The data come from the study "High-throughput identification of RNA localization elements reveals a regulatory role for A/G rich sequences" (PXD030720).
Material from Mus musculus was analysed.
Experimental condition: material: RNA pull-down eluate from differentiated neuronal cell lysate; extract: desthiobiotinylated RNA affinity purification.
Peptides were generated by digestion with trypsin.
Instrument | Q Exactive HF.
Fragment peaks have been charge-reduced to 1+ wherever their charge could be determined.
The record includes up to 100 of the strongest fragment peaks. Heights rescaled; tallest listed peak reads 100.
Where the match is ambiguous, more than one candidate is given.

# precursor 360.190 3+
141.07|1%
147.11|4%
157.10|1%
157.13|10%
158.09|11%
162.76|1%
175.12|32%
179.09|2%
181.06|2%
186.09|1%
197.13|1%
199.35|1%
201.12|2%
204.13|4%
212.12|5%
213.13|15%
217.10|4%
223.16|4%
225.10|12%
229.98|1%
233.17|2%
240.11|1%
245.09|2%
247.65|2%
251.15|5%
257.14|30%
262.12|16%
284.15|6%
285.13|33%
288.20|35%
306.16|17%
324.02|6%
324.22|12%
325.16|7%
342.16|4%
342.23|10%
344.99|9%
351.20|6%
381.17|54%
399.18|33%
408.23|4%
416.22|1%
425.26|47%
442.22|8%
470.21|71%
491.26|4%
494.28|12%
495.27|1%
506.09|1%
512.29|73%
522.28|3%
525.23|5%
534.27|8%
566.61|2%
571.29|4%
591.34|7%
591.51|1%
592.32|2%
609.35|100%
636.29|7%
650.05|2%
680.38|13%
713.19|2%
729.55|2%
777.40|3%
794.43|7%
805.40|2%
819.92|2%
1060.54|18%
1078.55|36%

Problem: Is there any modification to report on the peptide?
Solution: None.

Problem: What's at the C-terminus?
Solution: Arginine, i.e. R.

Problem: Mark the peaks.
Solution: 609.35 = y(5), 512.29 = y(4), 470.21 = b(4), 381.17 = b(3)-H2O, 425.26 = y(3), 1078.55 = parent, 288.20 = y(2), 399.18 = b(3), 285.13 = b(2), 175.12 = y(1), 257.14 = a(2), 262.12 = int FN, 213.13 = y(3)²⁺, 680.38 = y(6), 225.10 = int SH, 494.28 = y(4)-H2O, 158.09 = y(1)-NH3, 442.22 = a(4), 591.34 = y(5)-H2O, 636.29 = b(6)-H2O, 794.43 = y(7), 251.15 = int HI, 223.16 = int HI-CO, 408.23 = y(3)-NH3, 777.40 = y(7)-NH3, 247.65 = y(4)-H2O²⁺, 592.32 = y(5)-NH3, 495.27 = y(4)-NH3, 186.09 = int NA

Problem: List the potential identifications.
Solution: {"HFNAPSHIR": 0.99}

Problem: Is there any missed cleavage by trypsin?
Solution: The peptide contains none.

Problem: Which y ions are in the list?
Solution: y1, y2, y3, y4, y5, y6 and y7.